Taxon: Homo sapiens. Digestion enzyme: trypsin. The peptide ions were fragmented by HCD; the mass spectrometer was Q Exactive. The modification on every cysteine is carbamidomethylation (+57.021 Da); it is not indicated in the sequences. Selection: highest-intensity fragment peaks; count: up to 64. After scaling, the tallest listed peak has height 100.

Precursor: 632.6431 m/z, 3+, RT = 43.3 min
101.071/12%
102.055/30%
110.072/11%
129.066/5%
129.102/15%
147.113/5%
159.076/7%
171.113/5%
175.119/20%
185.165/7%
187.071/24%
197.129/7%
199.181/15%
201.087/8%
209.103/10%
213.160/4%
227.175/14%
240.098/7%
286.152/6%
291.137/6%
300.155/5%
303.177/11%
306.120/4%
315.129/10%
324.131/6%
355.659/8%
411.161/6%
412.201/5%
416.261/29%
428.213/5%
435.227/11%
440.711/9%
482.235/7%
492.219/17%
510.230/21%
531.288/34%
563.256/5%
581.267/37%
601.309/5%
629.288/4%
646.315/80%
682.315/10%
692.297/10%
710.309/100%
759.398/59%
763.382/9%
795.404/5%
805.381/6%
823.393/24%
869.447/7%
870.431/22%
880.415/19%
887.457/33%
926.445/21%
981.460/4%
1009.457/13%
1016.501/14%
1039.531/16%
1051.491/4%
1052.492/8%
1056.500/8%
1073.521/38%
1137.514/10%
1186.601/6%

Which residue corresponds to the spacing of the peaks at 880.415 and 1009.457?
Gap: 129.042 | Match: glutamate (E) | Residue mass: 129.043

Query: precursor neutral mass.
1894.907 Da, calculated as (m/z − 1.00728) × 3.

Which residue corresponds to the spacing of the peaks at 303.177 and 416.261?
Spacing 113.084 -> leucine or isoleucine (L/I), residue mass 113.084.

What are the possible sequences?
HADSVAELGEQIDN(+0.98)LQR, 99%

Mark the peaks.
710.309 b7, 646.315 y5, 759.398 y6, 1073.521 y9, 581.267 b6, 531.288 y4, 887.457 y7, 102.055 Imm-E, 416.261 y3, 187.071 internal AD, 823.393 b8, 870.431 y7-NH3, 510.230 b5, 175.119 y1, 880.415 b9, 492.219 b5-H2O, 1016.501 y8, 1009.457 b10, 101.071 Imm-Q, 435.227 y7-H2O 2+, 303.177 y2, 110.072 Imm-H, 209.103 b2, 315.129 internal GEQ, 692.297 b7-H2O, 1137.514 b11, 682.315 a7, 440.711 b9 2+, 1056.500 y9-NH3, 201.087 internal AE, 355.659 b7 2+, 159.076 internal AD-CO, 869.447 y7-H2O, 482.235 a5, 291.137 b6 2+, 411.161 b4, 324.131 b3, 1186.601 y10, 805.381 b8-H2O, 286.152 y2-NH3, 428.213 internal LGEQ, 300.155 internal VAE, 563.256 b6-H2O, 412.201 b8 2+, 171.113 internal VA, 795.404 a8, 629.288 y5-NH3, 981.460 a10, 306.120 b3-H2O

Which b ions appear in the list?
b2, b3, b4, b5, b6, b7, b8, b9, b10 and b11.

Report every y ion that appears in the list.
y1, y2, y3, y4, y5, y6, y7, y8, y9 and y10.

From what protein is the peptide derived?
Myosin-2 (MYH2, Q9UKX2), residues 1202 to 1218 (not unique: other genes encoding it, 4).